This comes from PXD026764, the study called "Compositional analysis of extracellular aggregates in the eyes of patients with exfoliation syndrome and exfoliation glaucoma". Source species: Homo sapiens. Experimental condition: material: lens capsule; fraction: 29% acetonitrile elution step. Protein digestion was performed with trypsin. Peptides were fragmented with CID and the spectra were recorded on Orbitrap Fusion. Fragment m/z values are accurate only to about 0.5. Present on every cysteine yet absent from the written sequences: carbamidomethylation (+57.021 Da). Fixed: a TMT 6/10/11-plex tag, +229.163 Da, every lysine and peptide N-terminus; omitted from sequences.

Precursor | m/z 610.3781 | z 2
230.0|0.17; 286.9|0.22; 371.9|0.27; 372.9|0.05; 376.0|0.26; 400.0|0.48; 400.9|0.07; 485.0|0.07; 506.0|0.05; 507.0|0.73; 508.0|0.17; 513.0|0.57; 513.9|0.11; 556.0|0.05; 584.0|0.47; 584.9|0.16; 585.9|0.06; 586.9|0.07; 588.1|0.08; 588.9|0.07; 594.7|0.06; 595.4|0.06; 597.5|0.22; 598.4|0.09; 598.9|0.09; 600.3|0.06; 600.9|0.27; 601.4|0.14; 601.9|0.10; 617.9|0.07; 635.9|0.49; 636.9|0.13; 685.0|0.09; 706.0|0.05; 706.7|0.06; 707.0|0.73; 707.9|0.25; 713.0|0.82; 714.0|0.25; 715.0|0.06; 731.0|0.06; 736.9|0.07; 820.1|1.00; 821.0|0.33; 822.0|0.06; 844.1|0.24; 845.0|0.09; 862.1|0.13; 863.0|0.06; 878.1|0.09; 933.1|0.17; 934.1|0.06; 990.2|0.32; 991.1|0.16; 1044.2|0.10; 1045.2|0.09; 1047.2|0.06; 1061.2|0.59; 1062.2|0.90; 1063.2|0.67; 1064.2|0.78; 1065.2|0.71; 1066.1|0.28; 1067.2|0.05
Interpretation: GILAEMK 98%
Modified residues: only the fixed ones
Molecular formula: C49[13C]8H100N10[15N]2O14S
Mass error: +0.4 ppm
Assigned peaks: b1 286.9, a2 371.9, y1 376.0, b2 400.0, b2 isotope 400.9, a3 485.0, y2 507.0, y2 isotope 508.0, b3 513.0, b3 isotope 513.9, a4 556.0, b4 584.0, b4 isotope 584.9, precursor-H2O^2+ 600.9, y3-H2O 617.9, y3 635.9, y3 isotope 636.9, y4 707.0, y4 isotope 707.9, b5 713.0, b5 isotope 714.0, y5 820.1, y5 isotope 821.0, b6 844.1, b6 isotope 845.0, y6 933.1, y6 isotope 934.1